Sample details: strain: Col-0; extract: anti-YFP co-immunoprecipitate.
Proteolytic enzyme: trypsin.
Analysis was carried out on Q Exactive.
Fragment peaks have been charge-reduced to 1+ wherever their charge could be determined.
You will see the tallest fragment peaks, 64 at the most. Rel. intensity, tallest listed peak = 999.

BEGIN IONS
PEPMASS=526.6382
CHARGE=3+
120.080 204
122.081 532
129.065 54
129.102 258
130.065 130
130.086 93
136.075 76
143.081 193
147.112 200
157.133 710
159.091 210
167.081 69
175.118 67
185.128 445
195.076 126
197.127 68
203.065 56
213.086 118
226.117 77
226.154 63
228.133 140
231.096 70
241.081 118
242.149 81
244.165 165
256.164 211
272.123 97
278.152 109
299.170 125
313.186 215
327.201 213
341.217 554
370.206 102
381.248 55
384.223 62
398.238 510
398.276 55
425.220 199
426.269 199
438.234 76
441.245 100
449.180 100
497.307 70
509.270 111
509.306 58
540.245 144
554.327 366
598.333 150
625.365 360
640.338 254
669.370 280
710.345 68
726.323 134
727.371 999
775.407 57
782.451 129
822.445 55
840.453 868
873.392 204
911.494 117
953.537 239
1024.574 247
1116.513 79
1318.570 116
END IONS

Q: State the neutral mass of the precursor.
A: 1576.893 Da, found by subtracting 1.00728 from the m/z and multiplying the difference by 3.

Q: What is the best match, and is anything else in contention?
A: ALAAVQALLSNQGPPK (99%)

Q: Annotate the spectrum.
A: 147.112 = y_1, 244.165 = y_2, 341.217 = y_3, 398.238 = y_4, 640.338 = y_6, 727.371 = y_7, 840.453 = y_8, 953.537 = y_9, 1024.574 = y_10, 185.128 = b_2, 256.164 = b_3, 327.201 = b_4, 426.269 = b_5, 554.327 = b_6, 625.365 = b_7, 129.102 = y_1-H2O, 130.086 = y_1-NH3, 226.154 = y_2-H2O, 509.270 = y_5-NH3, 710.345 = y_7-NH3, 822.445 = y_8-H2O, 157.133 = a_2, 398.276 = a_5, 143.081 = internal AA, 228.133 = internal VQ, 242.149 = internal AAV, 299.170 = internal AVQ, 313.186 = internal QAL, 370.206 = internal AAVQ

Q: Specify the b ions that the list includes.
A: b2, b3, b4, b5, b6 and b7.

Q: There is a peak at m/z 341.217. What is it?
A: m/z 341.217 is identified as y_3, representing the last 3 residues (PPK), charge 1+.

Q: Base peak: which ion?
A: At m/z 727.371 the ion is y_7, which denotes the last 7 residues (SNQGPPK), charge 1+.